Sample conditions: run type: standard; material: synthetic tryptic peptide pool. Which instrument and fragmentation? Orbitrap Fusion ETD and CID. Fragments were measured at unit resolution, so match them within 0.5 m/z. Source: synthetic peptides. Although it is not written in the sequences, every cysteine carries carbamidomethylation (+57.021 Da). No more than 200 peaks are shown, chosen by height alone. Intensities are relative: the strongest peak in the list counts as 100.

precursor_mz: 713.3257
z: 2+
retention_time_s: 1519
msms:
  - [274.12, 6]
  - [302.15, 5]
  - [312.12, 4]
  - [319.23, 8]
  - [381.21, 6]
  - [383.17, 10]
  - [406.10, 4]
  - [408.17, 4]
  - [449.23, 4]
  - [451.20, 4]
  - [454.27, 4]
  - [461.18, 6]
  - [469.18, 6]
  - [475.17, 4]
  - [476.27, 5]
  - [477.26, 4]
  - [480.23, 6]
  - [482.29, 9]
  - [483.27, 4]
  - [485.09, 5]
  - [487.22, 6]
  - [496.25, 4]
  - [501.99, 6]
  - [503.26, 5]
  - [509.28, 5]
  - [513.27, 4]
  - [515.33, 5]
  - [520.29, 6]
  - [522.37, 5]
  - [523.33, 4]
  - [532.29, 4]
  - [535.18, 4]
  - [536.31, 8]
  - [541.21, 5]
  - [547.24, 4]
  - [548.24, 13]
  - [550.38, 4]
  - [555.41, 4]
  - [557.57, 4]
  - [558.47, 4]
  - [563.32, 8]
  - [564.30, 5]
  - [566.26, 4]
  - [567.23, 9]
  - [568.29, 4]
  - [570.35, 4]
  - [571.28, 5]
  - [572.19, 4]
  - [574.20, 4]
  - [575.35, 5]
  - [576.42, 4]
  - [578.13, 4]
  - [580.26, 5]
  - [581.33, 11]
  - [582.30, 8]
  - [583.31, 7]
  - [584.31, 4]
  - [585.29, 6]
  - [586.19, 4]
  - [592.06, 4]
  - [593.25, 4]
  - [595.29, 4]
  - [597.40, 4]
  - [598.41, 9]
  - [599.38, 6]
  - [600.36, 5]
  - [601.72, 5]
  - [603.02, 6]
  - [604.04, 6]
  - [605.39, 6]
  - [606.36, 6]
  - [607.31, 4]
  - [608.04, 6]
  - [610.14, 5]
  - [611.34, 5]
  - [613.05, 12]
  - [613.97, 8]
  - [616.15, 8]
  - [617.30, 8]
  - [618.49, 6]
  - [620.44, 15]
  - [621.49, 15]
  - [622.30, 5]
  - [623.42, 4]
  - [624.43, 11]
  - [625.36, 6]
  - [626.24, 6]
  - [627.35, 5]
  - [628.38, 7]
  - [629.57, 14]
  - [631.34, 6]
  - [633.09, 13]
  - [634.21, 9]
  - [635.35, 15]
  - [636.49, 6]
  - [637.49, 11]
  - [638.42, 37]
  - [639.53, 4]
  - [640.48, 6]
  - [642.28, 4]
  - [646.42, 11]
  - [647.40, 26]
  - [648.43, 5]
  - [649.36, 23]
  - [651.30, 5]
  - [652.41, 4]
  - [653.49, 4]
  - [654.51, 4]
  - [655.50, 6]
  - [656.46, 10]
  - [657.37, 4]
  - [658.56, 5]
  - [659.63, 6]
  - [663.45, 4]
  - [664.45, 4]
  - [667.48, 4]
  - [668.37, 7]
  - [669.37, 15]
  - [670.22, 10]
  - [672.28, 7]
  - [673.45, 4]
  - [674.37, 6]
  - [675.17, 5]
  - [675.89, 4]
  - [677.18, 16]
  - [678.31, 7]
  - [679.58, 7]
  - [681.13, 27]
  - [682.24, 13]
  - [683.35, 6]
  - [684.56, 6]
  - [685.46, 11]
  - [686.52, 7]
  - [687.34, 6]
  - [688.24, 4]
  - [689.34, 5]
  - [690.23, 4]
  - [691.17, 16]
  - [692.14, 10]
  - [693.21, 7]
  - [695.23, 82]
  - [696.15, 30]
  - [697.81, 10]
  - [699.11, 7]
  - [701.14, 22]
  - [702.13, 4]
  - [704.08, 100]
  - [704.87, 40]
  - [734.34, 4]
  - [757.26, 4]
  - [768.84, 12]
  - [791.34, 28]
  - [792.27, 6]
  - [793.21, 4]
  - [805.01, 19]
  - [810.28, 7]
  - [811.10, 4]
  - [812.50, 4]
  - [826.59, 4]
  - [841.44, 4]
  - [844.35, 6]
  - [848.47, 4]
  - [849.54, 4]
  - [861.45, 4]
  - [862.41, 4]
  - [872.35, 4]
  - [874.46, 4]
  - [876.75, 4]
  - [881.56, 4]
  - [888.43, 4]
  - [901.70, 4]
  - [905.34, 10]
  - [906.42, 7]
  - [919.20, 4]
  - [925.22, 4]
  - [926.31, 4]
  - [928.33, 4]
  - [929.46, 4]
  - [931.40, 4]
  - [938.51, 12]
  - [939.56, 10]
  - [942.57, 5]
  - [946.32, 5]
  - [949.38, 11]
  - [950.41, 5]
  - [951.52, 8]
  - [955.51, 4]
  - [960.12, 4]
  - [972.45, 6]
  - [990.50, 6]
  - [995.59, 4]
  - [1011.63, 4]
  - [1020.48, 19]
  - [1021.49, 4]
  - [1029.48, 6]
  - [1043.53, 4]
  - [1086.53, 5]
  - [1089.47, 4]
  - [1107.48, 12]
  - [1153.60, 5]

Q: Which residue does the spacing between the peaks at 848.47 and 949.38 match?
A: Between the peaks lies a gap of 100.91, matching threonine (T), for which the residue mass is 101.05.

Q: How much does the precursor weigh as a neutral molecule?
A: Taking the proton mass 1.00728 off the m/z and then multiplying by 2 gives 1424.637 Da.

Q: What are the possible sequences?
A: GPNQSHGIGTASWN
Reliability: 99%
Alternatives: -

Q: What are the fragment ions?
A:
406.10 y3
617.30 y6-H2O
621.49 b6
622.30 b6 iso1
635.35 y6
636.49 y6 iso1
638.42 b13-H2O(2+)
704.08 p-H2O(2+)
791.34 b8
792.27 b8 iso1
848.47 b9
949.38 b10
950.41 b10 iso1
1020.48 b11
1021.49 b11 iso1
1029.48 y10
1107.48 b12

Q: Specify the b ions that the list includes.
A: b6, b8, b9, b10, b11 and b12.

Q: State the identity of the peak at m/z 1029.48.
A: What appears at m/z 1029.48 is y10, namely the last 10 residues (SHGIGTASWN), charge 1+.

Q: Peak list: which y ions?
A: y3, y6 and y10.

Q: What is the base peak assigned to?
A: At m/z 704.08 the ion is p-H2O(2+), which denotes the whole peptide after loss of water.